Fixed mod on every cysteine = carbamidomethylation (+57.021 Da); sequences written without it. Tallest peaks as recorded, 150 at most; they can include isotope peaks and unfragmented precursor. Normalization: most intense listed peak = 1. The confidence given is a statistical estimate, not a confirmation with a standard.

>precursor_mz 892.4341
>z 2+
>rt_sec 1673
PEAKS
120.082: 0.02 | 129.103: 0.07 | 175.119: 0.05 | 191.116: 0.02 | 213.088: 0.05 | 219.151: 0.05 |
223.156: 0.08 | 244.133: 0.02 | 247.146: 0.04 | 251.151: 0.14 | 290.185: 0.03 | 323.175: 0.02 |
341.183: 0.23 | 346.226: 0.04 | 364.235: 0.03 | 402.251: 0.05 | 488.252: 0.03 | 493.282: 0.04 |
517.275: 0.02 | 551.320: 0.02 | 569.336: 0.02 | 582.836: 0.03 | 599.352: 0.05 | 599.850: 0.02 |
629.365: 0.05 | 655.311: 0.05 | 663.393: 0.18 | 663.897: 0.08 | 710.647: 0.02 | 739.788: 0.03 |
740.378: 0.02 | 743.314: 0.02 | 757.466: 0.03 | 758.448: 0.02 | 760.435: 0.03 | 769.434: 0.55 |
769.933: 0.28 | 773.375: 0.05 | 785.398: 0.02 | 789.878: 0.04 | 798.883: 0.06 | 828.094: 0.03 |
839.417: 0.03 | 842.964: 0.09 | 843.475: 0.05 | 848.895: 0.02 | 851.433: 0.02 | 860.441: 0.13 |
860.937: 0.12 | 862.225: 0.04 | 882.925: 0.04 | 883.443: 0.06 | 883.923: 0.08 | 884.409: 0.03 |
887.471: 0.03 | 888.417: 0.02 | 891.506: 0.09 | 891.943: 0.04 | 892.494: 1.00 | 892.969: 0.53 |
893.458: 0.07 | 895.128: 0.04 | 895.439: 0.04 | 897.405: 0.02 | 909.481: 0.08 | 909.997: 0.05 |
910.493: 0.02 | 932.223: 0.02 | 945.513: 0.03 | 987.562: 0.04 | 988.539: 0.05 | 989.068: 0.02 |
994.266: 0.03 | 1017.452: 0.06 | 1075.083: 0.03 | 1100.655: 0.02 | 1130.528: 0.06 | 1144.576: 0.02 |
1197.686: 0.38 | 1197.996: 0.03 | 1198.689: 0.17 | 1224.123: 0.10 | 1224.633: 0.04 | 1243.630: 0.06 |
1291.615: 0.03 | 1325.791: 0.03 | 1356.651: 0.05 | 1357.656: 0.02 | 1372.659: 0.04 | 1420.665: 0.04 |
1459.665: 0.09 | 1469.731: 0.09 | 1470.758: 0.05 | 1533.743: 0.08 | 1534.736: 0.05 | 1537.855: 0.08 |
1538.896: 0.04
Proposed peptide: HLLEM[Oxidation]QEEQLDLNR
Confidence: 0.99
Precursor error: -1.9 ppm
Order taken from the database: H1-L2, Q6-E7, E8-L10, L12-N13
Annotation:
  251.15 b_2
  860.44 prec-64^2+
  860.94 prec-64^2+ isotope
  1469.73 y_12-64
  223.16 a_2
  883.92 prec-17^2+
  1533.74 y_12
  883.44 prec-18^2+
  402.25 y_3
  1356.65 y_11-64
  1534.74 y_12 isotope
  175.12 y_1
  346.23 b_3-18
  1420.67 y_11
  493.28 b_4
  364.24 b_3
  887.47 y_7
  1291.62 y_10
  517.28 y_4
  1144.58 y_9
  1357.66 y_11-64 isotope
  897.41 b_7

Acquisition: Digestion: trypsin. Instrument: LTQ Orbitrap Elite (fragmentation by HCD).